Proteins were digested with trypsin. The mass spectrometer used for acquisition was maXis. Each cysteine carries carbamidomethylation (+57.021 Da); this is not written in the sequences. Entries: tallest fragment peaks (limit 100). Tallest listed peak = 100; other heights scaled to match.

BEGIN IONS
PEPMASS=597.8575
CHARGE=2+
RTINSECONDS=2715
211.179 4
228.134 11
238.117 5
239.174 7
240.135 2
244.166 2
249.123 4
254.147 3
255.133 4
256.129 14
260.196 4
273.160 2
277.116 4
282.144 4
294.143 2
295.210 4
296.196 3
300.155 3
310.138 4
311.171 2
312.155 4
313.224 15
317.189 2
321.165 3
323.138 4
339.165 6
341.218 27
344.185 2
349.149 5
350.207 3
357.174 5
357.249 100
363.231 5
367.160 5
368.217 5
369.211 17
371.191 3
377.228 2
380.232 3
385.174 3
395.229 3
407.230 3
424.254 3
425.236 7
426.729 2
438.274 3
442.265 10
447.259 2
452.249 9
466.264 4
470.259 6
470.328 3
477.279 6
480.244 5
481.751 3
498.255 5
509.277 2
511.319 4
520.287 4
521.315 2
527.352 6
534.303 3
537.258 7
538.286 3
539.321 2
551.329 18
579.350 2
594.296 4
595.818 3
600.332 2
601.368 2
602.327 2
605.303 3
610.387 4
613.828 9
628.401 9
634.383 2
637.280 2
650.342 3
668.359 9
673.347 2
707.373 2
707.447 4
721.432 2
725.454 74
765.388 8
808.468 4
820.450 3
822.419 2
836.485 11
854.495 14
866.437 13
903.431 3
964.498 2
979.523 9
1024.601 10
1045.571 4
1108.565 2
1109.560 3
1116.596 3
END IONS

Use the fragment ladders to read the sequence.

Precursor (2+) at m/z 597.8575: neutral mass 1193.700 Da.

With water plus a proton (19.018) as the starting point, the y ladder from the C-terminus reads:
y2 260.196: +241.178 = a gap, perhaps K + L/I
y3 357.249: +97.053 = P
y4 470.328: +113.079 = L/I
y5 527.352: +57.024 = G
y6 628.401: +101.049 = T
y7 725.454: +97.053 = P
y8 854.495: +129.041 = E
y10 1024.601: +170.106 = a gap, perhaps A + V, or G + L/I
Whole peptide (MH+) minus the last y ion: 170.11 = a gap, perhaps A + V, or G + L/I

Series: b; read from: N-terminus; start: a proton (1.007):
b ion 228.134: +227.127 = a gap, perhaps A + R, or L/I + N, or Q + V
b ion 341.218: +113.084 = L/I
b ion 470.259: +129.041 = E
b ion 668.359: +198.100 = a gap, perhaps P + T

Across the two ladders, b 228.134 to the complement of y 1024.601: 57.02 = G

That gives (170.11 Da)GLEPTGLP(241.178 Da); these steps do not settle the rest. L is written for L/I.

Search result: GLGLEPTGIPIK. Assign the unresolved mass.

170.11 = GL (calculated 170.106)
241.178 = IK (calculated 241.179)
Its calculated mass is 1193.702 Da, and the precursor gives 1193.700.

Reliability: confident, 99%
Interpreted peaks: 260.196 y(2) +IK, 357.249 y(3) +P, 470.328 y(4) +I, 527.352 y(5) +G, 628.401 y(6) +T, 725.454 y(7) +P, 363.231 y(7) 2+, 854.495 y(8) +E, 1024.601 y(10) +GL, 228.134 b(3) +GLG, 341.218 b(4) +L, 470.259 b(5) +E, 668.359 b(7) +PT, 610.387 y(6)-H2O, 707.447 y(7)-H2O, 836.485 y(8)-H2O, 452.249 b(5)-H2O, 707.373 b(8)-H2O, 820.450 b(9)-H2O, 313.224 a(4), 442.265 a(5), 238.117 PTG-H2O internal, 256.129 PTG internal, 282.144 GLE-H2O internal, 300.155 GLE internal, 369.211 PTGI internal, 466.264 PTGIP internal, 579.350 PTGIPI internal